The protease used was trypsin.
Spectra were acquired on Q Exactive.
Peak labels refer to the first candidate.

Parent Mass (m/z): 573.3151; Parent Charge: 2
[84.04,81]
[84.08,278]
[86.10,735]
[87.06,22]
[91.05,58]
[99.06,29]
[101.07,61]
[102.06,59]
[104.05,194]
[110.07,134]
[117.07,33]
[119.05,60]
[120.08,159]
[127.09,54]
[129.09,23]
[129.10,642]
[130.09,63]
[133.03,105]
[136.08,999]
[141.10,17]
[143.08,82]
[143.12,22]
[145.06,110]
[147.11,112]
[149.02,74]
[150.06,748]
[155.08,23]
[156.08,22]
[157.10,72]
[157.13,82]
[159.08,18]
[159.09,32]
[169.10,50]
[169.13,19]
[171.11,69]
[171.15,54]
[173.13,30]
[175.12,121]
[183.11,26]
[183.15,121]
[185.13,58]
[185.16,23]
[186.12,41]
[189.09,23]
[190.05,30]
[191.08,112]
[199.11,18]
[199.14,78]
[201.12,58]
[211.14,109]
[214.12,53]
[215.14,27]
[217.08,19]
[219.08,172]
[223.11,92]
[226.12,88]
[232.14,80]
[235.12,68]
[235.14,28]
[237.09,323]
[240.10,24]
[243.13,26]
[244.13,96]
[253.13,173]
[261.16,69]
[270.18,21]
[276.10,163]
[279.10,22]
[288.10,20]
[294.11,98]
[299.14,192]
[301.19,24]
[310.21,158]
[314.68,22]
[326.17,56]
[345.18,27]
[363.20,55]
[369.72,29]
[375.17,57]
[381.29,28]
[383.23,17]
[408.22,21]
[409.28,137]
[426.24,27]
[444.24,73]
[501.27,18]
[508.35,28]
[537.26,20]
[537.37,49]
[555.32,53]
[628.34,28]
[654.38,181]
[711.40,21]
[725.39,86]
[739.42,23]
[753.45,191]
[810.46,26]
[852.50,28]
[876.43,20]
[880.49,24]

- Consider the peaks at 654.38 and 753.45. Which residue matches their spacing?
  Delta = 99.07; match: valine (V) (residue mass 99.07).

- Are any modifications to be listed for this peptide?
  Nope.

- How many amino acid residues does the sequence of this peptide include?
  11 residues in total.

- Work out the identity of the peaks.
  {"y1 +M": 150.06, "y2 +S": 237.09, "y3 +G": 294.11, "b2 +TD": 217.08, "b3 +K": 345.18, "b5 +PI": 555.32, "b6 +V": 654.38, "b7 +V": 753.45, "b8 +V": 852.50, "y2-H2O": 219.08, "y3-H2O": 276.10, "y4-H2O": 375.17, "a2": 189.09, "int(VGS-H2O)": 226.12, "int(VGS)": 244.13, "int(PIV)": 310.21, "int(PIVV)": 409.28, "int(PIVVV)": 508.35, "Imm-K-NH3": 84.08, "Imm-L/I": 86.10, "Imm-M": 104.05}

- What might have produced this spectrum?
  {"TDKPIVVVGSM": "very high, 99%"}

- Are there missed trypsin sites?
  No missed cleavages.

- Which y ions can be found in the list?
  y1, y2 and y3.

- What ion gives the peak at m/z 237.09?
  It is y2 at m/z 237.09: the last 2 residues (SM), charge 1+.

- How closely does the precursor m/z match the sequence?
  That is an error of -0.5 ppm, since the calculated m/z is 573.3154.